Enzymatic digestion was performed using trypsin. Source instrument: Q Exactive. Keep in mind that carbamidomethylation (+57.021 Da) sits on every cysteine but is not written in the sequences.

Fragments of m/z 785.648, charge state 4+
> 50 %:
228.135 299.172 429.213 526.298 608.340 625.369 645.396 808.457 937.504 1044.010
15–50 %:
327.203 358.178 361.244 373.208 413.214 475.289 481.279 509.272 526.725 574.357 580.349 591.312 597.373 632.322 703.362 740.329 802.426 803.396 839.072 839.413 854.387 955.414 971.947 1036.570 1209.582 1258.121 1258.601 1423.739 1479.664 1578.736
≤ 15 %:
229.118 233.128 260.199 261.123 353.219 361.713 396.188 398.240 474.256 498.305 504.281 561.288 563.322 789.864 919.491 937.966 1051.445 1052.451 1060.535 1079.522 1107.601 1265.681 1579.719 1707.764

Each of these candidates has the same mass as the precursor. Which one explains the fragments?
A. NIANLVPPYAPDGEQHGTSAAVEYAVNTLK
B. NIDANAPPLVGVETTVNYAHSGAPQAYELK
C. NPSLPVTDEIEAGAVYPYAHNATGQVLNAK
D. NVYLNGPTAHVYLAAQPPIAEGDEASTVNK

Chosen: A (NIANLVPPYAPDGEQHGTSAAVEYAVNTLK).

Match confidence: very strong
Assignments: 526.30 [b(5)+], 808.46 [y(7)+], 228.14 [b(2)+], 625.37 [b(6)+], 429.21 [int PPYA], 299.17 [b(3)+], 937.50 [y(8)+], 645.40 [y(6)+], 1044.01 [y(20)++], 608.34 [b(6)-NH3+], 574.36 [y(5)+], 839.41 [y(24)+++ isotope], 475.29 [y(4)+], 413.21 [b(4)+], 358.18 [int PPY], 509.27 [b(5)-NH3+], 1258.12 [y(24)++], 703.36 [y(14)-H2O++], 1036.57 [y(9)+], 327.20 [int NLV], 839.07 [y(24)+++], 1423.74 [y(14)+], 361.24 [y(3)+], 1209.58 [y(23)++], 597.37 [a(6)+], 937.97 [b(18)++], 1265.68 [y(12)+], 398.24 [int ANLV], 1107.60 [y(10)+], 498.31 [a(5)+], 229.12 [int VE], 260.20 [y(2)+], 396.19 [b(4)-NH3+], 1079.52 [y(21)++], 233.13 [int PY-CO], 261.12 [int PY], 919.49 [y(8)-H2O+]